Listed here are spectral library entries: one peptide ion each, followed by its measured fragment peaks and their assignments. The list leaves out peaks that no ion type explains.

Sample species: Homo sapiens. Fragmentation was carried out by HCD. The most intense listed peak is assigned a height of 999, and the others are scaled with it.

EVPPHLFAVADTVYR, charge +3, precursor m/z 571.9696
110.07 224 Imm-H
120.08 627 Imm-F
136.08 330 Imm-Y
169.13 225 internal VP-28
175.12 335 y1
197.13 188 internal VP
201.12 999 a2
229.12 354 b2
338.18 130 y2
446.24 290 b8(2+)
538.30 362 y4
653.32 338 y5
663.36 210 internal PPHLFA
724.36 486 y6
743.40 454 y13(2+)
873.47 286 b8-18
1041.54 229 y9
Confidence in the match: 99%